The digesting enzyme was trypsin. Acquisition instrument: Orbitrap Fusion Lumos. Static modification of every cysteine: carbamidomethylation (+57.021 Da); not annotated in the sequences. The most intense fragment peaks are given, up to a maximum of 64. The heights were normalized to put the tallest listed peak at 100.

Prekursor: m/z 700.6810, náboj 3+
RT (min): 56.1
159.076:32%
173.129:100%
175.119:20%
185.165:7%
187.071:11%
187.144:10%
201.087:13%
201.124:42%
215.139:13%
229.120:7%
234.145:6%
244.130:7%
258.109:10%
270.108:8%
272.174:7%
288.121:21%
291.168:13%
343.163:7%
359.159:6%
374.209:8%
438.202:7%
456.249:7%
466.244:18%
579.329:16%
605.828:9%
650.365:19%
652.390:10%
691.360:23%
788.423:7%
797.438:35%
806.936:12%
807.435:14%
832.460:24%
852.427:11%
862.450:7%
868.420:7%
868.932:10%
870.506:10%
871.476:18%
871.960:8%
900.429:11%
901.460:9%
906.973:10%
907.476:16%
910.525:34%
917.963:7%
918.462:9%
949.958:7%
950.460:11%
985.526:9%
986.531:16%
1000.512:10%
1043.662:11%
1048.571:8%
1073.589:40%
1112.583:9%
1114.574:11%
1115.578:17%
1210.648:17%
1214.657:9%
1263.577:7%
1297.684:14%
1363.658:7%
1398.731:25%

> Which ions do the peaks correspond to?
ion	m/z
b2	159.076
y1	175.119
internal-GEA	258.109
b3-18	270.108
b3	288.121
b4	359.159
y4	466.244
y5	579.329
y10(2+)	605.828
y6	650.365
y12-17(2+)	691.360
y7	797.438
y14(2+)	806.936
y14(2+) iso1	807.435
y15-18(2+)	862.450
y16(2+)	906.973
y16(2+) iso1	907.476
y8	910.525
y9	1073.589
y10	1210.648
y11	1297.684
y12	1398.731

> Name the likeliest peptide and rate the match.
TGEAETITSHYLFALGAYR, probability 90%